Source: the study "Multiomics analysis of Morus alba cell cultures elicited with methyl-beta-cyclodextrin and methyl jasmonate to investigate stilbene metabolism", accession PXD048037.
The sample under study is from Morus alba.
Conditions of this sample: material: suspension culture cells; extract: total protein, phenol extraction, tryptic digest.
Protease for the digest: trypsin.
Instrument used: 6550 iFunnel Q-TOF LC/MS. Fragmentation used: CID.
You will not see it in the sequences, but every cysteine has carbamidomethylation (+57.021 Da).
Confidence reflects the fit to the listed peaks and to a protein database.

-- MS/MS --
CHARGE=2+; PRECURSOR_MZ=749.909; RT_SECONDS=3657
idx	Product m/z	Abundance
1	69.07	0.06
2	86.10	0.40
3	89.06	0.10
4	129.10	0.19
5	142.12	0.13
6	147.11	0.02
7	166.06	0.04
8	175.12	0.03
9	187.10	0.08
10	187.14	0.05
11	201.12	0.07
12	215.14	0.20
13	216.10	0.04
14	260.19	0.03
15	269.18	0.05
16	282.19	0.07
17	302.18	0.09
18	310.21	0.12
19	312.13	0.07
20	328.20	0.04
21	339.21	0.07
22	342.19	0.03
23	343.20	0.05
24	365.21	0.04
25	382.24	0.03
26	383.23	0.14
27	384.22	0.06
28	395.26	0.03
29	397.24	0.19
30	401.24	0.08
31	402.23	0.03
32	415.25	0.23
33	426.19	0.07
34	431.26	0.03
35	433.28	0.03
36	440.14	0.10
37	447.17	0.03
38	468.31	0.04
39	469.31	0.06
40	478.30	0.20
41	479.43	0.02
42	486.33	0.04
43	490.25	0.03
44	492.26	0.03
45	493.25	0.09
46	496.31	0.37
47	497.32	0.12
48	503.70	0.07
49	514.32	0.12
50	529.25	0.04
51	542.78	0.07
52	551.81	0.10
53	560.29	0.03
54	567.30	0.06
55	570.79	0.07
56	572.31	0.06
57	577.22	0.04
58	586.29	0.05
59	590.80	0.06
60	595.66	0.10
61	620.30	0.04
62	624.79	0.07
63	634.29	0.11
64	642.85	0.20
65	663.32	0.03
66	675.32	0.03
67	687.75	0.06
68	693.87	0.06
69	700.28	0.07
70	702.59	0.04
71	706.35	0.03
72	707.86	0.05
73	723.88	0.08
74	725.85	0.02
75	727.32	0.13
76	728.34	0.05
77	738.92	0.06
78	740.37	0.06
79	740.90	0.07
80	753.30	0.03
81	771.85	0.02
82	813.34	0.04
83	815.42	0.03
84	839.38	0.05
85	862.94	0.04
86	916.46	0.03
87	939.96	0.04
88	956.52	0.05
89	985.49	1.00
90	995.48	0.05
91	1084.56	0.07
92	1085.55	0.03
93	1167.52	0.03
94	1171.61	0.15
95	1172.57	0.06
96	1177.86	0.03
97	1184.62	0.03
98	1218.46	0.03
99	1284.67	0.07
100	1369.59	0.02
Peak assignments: 147.11 y1+ +K; 431.26 y4+ +GNL; 560.29 y5+ +E; 675.32 y6+ +D; 985.49 y9+ +PNV; 493.25 y9++; 1084.56 y10+ +V; 542.78 y10++; 1171.61 y11+ +S; 586.29 y11++; 1284.67 y12+ +I; 642.85 y12++; 215.14 b2+ +IT; 415.25 b4+ +IS; 514.32 b5+ +V; 129.10 y1-H2O+; 310.21 b3-H2O+; 397.24 b4-H2O+; 496.31 b5-H2O+; 486.33 a5+; 740.90 precursor-H2O++; 201.12 int IS; 401.24 int TISV; 426.19 int PNVD; 86.10 immonium L/I
Proposed peptide: ITISVPNVDEGNLK (prob. 99%)
Mods: none | Elemental formula: C65H111N17O23 | Theoretical neutral mass: 1497.8039 Da | Matched intensity: 49% | Protein: Putative splicing factor 3A subunit 1 (L484_014978, W9SAG2) | Stretches of unproven order: I1-T2, P6-V8, G11-L13